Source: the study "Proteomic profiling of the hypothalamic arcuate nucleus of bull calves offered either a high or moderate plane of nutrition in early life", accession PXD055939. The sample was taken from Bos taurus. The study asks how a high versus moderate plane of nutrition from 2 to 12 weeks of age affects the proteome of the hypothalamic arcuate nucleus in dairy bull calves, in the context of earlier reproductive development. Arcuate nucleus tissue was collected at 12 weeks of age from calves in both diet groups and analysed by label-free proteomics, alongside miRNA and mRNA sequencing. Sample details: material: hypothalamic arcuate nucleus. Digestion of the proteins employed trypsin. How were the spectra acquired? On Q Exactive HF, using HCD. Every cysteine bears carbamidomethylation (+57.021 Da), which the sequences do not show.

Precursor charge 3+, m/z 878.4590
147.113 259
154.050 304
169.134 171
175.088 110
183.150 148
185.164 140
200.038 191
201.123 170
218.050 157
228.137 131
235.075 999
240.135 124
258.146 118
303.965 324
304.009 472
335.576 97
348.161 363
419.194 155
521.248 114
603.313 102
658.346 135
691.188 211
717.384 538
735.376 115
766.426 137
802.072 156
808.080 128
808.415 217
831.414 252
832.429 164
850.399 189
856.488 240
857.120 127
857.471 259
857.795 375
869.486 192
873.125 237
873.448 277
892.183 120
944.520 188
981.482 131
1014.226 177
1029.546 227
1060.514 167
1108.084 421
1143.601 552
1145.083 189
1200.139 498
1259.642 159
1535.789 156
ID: SM(+15.99)IASAAITVHYLDLSLNPSGEVTK, probability 0.90
PTMs: oxidation on M2
Matched intensity: 43%
Cleavages seen: 9 of 24
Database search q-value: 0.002
Species: Bos taurus
Order taken from the database: S1-M2, S5-H11, Y12-L13, D14-S16, P19-T24
Annotated peaks: [(147.113, "y1 +K"), (717.384, "y7"), (831.414, "y8 +N"), (944.520, "y9 +L"), (1259.642, "y12 +DLS"), (1535.789, "y14 +YL"), (1108.084, "y21++"), (1143.601, "y22++ +A"), (1200.139, "y23++ +I"), (235.075, "b2 +SM(+15.99)"), (348.161, "b3 +I"), (419.194, "b4 +A"), (258.146, "y5-H2O++"), (857.120, "prec-CH4SO+++"), (201.123, "internal TV")]